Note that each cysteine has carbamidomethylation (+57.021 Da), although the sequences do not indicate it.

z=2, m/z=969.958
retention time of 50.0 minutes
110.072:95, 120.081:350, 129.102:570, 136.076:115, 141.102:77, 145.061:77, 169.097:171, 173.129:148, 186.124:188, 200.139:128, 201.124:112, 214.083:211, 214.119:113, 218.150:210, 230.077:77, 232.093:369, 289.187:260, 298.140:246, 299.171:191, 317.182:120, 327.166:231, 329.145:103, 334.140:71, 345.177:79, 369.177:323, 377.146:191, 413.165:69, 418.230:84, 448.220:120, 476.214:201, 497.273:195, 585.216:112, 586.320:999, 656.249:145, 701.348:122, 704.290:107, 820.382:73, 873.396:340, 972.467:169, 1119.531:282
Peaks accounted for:
immonium F 120.081
int. PA-CO 141.102
b(2)+ 145.061
int. PA 169.097
int. NV-CO 186.124
y(2)-H2O+ 200.139
y(2)-NH3+ 201.124
b(3)-H2O+ 214.083
int. NV 214.119
y(2)+ 218.150
int. DN 230.077
b(3)+ 232.093
y(3)+ 289.187
int. PAE 298.140
a(4)+ 317.182
b(4)-H2O+ 327.166
int. DNV 329.145
b(4)+ 345.177
int. PAEA 369.177
int. FDN 377.146
int. DPAE 413.165
y(4)+ 418.230
int. FDNV 476.214
int. PAEAK 497.273
y(6)+ 586.320
y(7)+ 701.348
b(7)-NH3+ 704.290
b(8)+ 820.382
y(9)+ 873.396
y(10)+ 972.467
y(11)+ 1119.531
Shortlist:
#1 SGSIFDNVFVGDDPAEAKA | 99%
Modifications: none; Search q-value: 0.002; Source protein: Calreticulin (BOX15_Mlig004264g3, A0A267FN87); Location: 322-340; Organism: Macrostomum lignano; Measured neutral mass: 1937.901 Da; Cleavage: one end was not made by the enzyme; Order not fixed by the main ion series: S1-G2, F5-V8, G11-D12, P14-A15, K18-A19

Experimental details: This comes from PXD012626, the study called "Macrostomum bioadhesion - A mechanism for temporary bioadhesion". Sampled organism(s): Macrostomum lignano. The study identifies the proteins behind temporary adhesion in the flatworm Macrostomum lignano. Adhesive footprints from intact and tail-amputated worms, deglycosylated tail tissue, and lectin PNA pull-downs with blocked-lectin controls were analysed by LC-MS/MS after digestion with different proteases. Recorded for this sample: strain: DV1. The digest was prepared with trypsin. Run on Q Exactive, fragmented with HCD.